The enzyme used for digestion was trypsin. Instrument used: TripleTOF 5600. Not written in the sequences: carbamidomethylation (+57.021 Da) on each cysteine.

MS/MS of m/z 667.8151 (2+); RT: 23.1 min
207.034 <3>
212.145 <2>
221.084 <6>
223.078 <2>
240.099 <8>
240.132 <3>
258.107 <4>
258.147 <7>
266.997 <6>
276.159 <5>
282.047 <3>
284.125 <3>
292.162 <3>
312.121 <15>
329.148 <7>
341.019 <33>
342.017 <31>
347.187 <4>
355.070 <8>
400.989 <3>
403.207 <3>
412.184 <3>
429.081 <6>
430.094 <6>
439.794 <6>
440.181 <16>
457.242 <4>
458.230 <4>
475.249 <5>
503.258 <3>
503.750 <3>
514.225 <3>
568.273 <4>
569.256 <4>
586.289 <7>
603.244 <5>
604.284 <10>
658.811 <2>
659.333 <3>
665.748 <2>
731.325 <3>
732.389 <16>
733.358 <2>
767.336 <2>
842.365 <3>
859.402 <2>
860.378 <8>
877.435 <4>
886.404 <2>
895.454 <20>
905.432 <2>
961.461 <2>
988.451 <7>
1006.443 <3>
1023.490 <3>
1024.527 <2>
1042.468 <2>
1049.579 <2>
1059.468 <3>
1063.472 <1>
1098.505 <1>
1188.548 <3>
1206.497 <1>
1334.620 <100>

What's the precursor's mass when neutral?
With 1.00728 as the proton mass, (m/z − 1.00728) × 2 = 1333.616 Da.

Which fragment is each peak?
276.159 [y2+ +EK] | 347.187 [y3+ +A] | 475.249 [y4+ +Q] | 604.284 [y5+ +E] | 732.389 [y6+ +K] | 895.454 [y7+ +Y] | 1023.490 [y8+ +Q] | 312.121 [b3+ +(pyro)-QAE] | 440.181 [b4+ +Q] | 603.244 [b5+ +Y] | 731.325 [b6+ +K] | 860.378 [b7+ +E] | 988.451 [b8+ +Q] | 1059.468 [b9+ +A] | 258.147 [y2-H2O+] | 457.242 [y4-H2O+] | 458.230 [y4-NH3+] | 586.289 [y5-H2O+] | 877.435 [y7-H2O+] | 503.258 [y8-H2O++] | 503.750 [y8-NH3++] | 568.273 [y9-NH3++] | 842.365 [b7-H2O+] | 1042.468 [b9-NH3+] | 284.125 [a3+] | 412.184 [a4+] | 658.811 [p-H2O++] | 1334.620 [p+] | 329.148 [int(AEQ)]

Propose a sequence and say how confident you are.
(pyro)-QAEQYKEQAEK - 0.99

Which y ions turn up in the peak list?
y2, y3, y4, y5, y6, y7 and y8.

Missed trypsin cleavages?
1, located after K6.